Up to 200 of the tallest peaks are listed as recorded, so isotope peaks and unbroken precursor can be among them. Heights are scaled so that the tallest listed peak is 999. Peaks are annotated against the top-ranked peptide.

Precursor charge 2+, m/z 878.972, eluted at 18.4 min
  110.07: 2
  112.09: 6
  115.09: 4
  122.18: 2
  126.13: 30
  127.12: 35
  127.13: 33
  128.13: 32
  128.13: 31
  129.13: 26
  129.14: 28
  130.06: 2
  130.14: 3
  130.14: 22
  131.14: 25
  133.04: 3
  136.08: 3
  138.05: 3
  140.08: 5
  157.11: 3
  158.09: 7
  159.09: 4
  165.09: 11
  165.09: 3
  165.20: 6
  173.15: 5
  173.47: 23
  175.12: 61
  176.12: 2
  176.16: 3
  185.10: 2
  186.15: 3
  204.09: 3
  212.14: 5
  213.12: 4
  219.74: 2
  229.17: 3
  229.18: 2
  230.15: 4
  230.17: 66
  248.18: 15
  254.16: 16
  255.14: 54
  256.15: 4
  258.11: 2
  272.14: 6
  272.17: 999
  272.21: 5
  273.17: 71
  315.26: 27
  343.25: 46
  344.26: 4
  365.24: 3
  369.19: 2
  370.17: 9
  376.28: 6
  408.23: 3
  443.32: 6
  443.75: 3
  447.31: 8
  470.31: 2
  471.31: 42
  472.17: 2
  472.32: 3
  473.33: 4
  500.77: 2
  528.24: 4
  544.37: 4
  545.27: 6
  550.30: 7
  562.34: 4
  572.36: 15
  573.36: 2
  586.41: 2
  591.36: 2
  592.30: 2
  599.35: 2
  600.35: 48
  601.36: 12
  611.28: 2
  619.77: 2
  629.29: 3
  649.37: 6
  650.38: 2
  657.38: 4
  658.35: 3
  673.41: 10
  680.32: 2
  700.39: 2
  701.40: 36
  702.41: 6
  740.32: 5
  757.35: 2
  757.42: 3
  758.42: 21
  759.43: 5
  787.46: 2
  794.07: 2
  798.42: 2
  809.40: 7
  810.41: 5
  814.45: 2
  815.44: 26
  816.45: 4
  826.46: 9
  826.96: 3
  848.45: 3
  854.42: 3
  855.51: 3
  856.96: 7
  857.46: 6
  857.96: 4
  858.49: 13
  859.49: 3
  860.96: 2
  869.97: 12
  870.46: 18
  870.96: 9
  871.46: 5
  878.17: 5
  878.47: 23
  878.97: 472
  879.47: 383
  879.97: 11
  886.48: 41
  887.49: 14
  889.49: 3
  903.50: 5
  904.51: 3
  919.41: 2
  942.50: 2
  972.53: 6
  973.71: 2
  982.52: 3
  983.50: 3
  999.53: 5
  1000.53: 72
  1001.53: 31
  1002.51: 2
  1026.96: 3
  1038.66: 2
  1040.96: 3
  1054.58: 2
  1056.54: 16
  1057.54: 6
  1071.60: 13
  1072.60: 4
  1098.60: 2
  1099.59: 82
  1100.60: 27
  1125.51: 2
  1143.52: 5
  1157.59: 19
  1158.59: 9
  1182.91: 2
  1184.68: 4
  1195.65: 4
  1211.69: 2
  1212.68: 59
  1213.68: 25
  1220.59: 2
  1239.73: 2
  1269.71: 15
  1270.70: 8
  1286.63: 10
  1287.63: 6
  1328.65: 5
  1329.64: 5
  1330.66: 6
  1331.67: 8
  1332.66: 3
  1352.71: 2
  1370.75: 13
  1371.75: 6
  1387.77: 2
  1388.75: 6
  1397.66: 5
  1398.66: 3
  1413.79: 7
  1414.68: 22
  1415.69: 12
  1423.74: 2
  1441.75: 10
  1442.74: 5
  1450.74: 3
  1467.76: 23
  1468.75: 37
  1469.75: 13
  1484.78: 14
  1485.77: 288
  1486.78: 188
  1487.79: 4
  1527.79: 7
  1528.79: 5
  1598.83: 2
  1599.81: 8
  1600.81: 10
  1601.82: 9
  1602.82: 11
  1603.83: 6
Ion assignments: 112.09 -> immonium R-17 | 126.13 -> reporter | 127.12 -> reporter | 127.13 -> reporter | 128.13 -> reporter | 128.13 -> reporter | 129.13 -> reporter | 129.14 -> reporter | 130.14 -> reporter | 130.14 -> reporter | 131.14 -> reporter | 157.11 -> y1-18 | 158.09 -> y1-17 | 175.12 -> y1 | 176.12 -> y1 M+1 | 230.17 -> tag ion | 254.16 -> y2-18 | 255.14 -> y2-17 | 256.15 -> y2-17 M+1 | 258.11 -> int QE | 272.17 -> y2 | 273.17 -> y2 M+1 | 315.26 -> a1 | 343.25 -> b1 | 344.26 -> b1 M+1 | 369.19 -> y3-18 | 370.17 -> y3-17 | 443.32 -> a2 | 471.31 -> b2 | 472.32 -> b2 M+1 | 528.24 -> y5-17 | 545.27 -> y5 | 572.36 -> a3 | 573.36 -> a3 M+1 | 600.35 -> b3 | 601.36 -> b3 M+1 | 658.35 -> y6 | 673.41 -> a4 | 701.40 -> b4 | 702.41 -> b4 M+1 | 757.42 -> y7 | 758.42 -> b5 | 759.43 -> b5 M+1 | 798.42 -> b6-17 | 815.44 -> b6 | 816.45 -> b6 M+1 | 858.49 -> a7 | 859.49 -> a7 M+1 | 869.97 -> precursor-18^2 | 870.46 -> precursor-17^2 | 870.96 -> precursor-17^2 M+1 | 871.46 -> precursor-17^2 M+2 | 878.97 -> precursor^2 | 879.47 -> precursor^2 M+1 | 879.97 -> precursor^2 M+2 | 886.48 -> b7 | 887.49 -> b7 M+1 | 942.50 -> y9 | 972.53 -> a8 | 982.52 -> b8-18 | 983.50 -> b8-17 | 999.53 -> y10 | 1000.53 -> b8 | 1001.53 -> b8 M+1 | 1056.54 -> y11 | 1057.54 -> y11 M+1 | 1071.60 -> a9 | 1072.60 -> a9 M+1 | 1099.59 -> b9 | 1100.60 -> b9 M+1 | 1157.59 -> y12 | 1158.59 -> y12 M+1 | 1184.68 -> a10 | 1195.65 -> b10-17 | 1212.68 -> b10 | 1213.68 -> b10 M+1 | 1269.71 -> b11 | 1270.70 -> b11 M+1 | 1286.63 -> y13 | 1287.63 -> y13 M+1 | 1370.75 -> b12 | 1371.75 -> b12 M+1 | 1397.66 -> y14-17 | 1398.66 -> y14-17 M+1 | 1414.68 -> y14 | 1415.69 -> y14 M+1 | 1467.76 -> b13-18 | 1468.75 -> b13-17 | 1469.75 -> b13-17 M+1 | 1485.77 -> b13 | 1486.78 -> b13 M+1 | 1487.79 -> b13 M+2
Top candidate: [TMT6plex]-LQETGGANVLGTDPR
How sure: secure
Monoisotopic mass: 1755.9318 Da
Matched intensity: 89%
Backbone bonds with an ion: 14 of 14
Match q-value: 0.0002
Taxon: Chaetomium thermophilum
Residues the ladder does not order: none

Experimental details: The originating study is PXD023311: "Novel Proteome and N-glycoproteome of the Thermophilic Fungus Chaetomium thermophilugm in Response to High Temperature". Sample source (organism): Thermochaetoides thermophila. The sample: strain: CGMCC 3.17990; material: mycelium; medium: CCM medium; time: 3 days growth; temperature: 30, 50 and 55 °C mixed in one TMT set; fraction: 15. For digestion, trypsin was used. These are HCD spectra acquired on Q Exactive Plus.